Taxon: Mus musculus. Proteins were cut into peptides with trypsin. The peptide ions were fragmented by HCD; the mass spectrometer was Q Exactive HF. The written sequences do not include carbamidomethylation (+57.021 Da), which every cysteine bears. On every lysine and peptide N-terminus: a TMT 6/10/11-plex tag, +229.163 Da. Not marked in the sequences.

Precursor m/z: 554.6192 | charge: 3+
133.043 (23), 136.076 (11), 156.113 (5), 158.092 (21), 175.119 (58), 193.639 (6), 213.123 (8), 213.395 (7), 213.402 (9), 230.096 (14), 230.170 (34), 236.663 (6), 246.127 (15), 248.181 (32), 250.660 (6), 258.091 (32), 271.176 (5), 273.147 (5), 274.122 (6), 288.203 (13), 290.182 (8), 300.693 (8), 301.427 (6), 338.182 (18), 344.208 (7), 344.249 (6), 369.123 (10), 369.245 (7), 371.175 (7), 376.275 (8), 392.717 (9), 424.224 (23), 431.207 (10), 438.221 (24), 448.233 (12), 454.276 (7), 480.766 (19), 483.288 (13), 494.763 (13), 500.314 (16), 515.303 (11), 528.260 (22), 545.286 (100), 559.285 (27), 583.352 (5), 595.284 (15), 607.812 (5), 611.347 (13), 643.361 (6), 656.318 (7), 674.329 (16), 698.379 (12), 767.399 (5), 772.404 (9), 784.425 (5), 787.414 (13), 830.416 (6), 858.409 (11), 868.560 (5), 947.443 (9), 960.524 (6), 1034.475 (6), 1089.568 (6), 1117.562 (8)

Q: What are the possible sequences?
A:
- RNQSCLEPCLR (confidence 0.99)

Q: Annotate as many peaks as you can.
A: 133.043 (immonium C(cam)), 158.092 (y1-NH3), 175.119 (y1), 193.639 (b1++), 230.096 (int. PC-CO), 230.170 (intact tag), 246.127 (int. CL-CO), 250.660 (b2++), 258.091 (int. PC), 271.176 (y2-NH3), 273.147 (y4++), 274.122 (int. CL), 288.203 (y2), 371.175 (int. PCL), 431.207 (y3-NH3), 438.221 (b5++), 448.233 (y3), 483.288 (b2-NH3), 494.763 (b6++), 500.314 (b2), 528.260 (y4-NH3), 545.286 (y4), 559.285 (b7++), 607.812 (b8++), 611.347 (b3-NH3), 656.318 (y5-H2O), 674.329 (y5), 698.379 (b4-NH3), 787.414 (y6), 858.409 (b5-NH3), 947.443 (y7), 1034.475 (y8), 1089.568 (a7), 1117.562 (b7)

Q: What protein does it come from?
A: GATOR2 complex protein WDR59 (Wdr59, Q8C0M0), residues 475 to 485.